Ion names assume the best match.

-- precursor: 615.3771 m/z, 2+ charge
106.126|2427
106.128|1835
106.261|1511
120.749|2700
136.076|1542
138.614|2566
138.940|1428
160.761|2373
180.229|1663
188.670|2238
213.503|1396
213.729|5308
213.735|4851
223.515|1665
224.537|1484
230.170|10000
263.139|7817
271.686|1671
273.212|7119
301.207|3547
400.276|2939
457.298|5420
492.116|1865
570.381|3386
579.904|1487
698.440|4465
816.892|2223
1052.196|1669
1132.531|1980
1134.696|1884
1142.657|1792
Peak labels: y2 +PF at 263.139, b1 +(+229.16)-A at 301.207, b2 +V at 400.276, b3 +G at 457.298, b4 +L at 570.381, b5 +Q at 698.440, a1 at 273.212, tag ion at 230.170
Top hit: (+229.16)-AVGLQVGIPF, probability 99%
Modified residues: a TMT 6/10/11-plex tag on the N-terminus; Chemical formula: C56[13C]4H97N12[15N]O14; Bonds covered: 6 of 9; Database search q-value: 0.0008; Protein: BcDNA.LD26050 (wde, Q7KMH9); Position in protein: 916-925; Taxon: Drosophila melanogaster

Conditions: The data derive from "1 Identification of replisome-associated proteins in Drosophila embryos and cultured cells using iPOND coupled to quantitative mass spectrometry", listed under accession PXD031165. The sample material stems from Drosophila melanogaster. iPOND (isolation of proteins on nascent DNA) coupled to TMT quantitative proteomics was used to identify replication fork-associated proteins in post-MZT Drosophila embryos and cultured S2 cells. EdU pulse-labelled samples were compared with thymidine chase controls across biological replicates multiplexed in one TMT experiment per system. Recorded for this sample: material: whole embryos; time: 3-5 h after egg laying (post-MZT); extract: iPOND streptavidin pull-down of EdU-labelled nascent chromatin; multiplexed conditions: EdU pulse and thymidine chase replicates. The proteins underwent trypsin digestion. Spectra were acquired by HCD fragmentation.